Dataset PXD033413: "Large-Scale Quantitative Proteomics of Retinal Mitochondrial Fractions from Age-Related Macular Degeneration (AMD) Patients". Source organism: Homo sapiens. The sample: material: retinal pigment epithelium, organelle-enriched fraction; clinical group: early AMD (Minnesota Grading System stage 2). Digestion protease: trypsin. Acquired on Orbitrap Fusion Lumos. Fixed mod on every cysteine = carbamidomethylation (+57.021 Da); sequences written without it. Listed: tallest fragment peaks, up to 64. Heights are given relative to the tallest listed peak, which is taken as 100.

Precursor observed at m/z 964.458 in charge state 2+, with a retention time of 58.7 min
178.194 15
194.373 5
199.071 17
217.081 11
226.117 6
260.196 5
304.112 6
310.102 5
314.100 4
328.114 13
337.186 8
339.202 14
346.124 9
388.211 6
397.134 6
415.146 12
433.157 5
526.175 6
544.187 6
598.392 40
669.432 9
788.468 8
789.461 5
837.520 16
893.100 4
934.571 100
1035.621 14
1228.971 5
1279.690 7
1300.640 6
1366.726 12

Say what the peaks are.
y2 = 260.20, y5 = 598.39, y6 = 669.43, y8 = 837.52, y9 = 934.57, y10 = 1035.62, y12 = 1279.69, y13 = 1366.73, b2 = 217.08, b3 = 346.12, b4 = 433.16, b2-H2O = 199.07, b3-H2O = 328.11, b4-H2O = 415.15, b5-H2O = 544.19, int. PQ = 226.12, int. SES = 304.11, int. PPAA = 337.19, int. PQL = 339.20

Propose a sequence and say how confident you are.
1. ESESESDETPPAAPQLIK, probability 0.99